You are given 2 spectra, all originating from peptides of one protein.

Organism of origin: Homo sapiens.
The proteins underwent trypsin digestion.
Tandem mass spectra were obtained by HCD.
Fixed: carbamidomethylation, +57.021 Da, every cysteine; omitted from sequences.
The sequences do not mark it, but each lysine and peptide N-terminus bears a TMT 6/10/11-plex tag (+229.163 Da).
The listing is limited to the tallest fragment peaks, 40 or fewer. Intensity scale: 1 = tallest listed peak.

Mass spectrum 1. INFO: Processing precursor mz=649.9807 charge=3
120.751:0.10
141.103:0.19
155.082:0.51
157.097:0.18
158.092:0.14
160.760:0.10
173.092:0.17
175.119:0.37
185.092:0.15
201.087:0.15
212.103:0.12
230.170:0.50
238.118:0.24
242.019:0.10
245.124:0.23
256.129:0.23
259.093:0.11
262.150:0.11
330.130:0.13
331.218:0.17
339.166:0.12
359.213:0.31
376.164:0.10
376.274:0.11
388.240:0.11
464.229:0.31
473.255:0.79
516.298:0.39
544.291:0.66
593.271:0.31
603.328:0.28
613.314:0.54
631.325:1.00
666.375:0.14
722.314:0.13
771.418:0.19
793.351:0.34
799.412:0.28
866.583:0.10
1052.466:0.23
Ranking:
* ENASPAPGTTAEEAMSR - 99%
Fragment assignments: b4+ (631.325), b2+ (473.255), b3+ (544.291), b4-H2O+ (613.314), int PG (155.082), whole tag (230.170), a3+ (516.298), y1+ (175.119), y7+ (793.351), y4+ (464.229), y5+ (593.271), b1+ (359.213), a4+ (603.328), b6+ (799.412), int ASP-H2O (238.118), int ASP (256.129), y10+ (1052.466), y2-NH3+ (245.124), a6+ (771.418), int SP-CO (157.097), a1+ (331.218), int TA (173.092), int SP (185.092), int AE (201.087), y1-NH3+ (158.092), int AEE (330.130), y6+ (722.314), int EE (259.093), y2+ (262.150), y3-NH3+ (376.164)

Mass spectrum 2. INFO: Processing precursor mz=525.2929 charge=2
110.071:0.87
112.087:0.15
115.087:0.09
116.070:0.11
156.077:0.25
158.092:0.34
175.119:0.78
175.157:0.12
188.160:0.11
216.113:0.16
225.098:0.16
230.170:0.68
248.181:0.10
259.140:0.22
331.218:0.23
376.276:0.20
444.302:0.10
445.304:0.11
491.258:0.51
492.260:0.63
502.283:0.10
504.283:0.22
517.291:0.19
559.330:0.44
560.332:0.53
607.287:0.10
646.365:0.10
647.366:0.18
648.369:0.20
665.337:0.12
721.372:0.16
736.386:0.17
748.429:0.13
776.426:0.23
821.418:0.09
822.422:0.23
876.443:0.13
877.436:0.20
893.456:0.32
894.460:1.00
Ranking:
* TLDSQTR - 98%
Fragment assignments: y1+ (175.119), whole tag (230.170), y4+ (491.258), b3+ (559.330), y1-NH3+ (158.092), b1+ (331.218), y2-NH3+ (259.140), immonium R-NH3 (112.087), b4+ (646.365), b2+ (444.302)

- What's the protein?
  Large proline-rich protein BAG6 (BAG6, P46379).

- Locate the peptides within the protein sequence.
  TLDSQTR (23-29), ENASPAPGTTAEEAMSR (970-986).

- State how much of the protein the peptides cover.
  24 of 1132 residues; coverage 2%.